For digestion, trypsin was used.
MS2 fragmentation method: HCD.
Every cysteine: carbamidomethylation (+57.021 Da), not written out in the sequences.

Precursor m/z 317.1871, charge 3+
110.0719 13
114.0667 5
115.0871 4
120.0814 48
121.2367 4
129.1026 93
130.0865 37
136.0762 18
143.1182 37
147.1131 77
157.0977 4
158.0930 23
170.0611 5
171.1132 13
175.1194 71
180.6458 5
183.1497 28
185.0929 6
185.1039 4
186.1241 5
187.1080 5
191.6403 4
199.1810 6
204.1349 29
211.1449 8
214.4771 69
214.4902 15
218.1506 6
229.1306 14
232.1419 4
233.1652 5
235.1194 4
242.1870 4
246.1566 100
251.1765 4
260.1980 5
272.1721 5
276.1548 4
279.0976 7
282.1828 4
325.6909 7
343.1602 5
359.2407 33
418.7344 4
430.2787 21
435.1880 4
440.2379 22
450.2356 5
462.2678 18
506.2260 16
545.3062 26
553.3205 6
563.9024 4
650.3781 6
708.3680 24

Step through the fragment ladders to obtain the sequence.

The precursor ion (m/z 317.1871, charge 3+) has a neutral mass of 948.539 Da.

Reading the y ions from the C-terminus, with water plus a proton (19.018) as the start:
y1 175.1194: +156.1016 = R
y2 246.1566: +71.0372 = A
y3 359.2407: +113.0841 = L/I
y4 430.2787: +71.0380 = A
y5 545.3062: +115.0275 = D
y6 708.3680: +163.0618 = Y
From the last y ion to the whole peptide (MH+): 241.18 = perhaps K + L/I (order unknown)

From these steps alone: {241.18}YDALAR. Leu and Ile weigh the same, so both are written L.

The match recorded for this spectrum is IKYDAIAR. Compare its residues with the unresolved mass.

241.18: IK, 241.179 by calculation
Peptide mass: 948.539 Da (calculated).

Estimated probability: 0.99
Assigned peaks: 175.12 y1 | 246.16 y2 | 359.24 y3 | 430.28 y4 | 545.31 y5 | 708.37 y6 | 418.73 y7++ | 242.19 b2 | 158.09 y1-NH3 | 229.13 y2-NH3 | 136.08 imm Y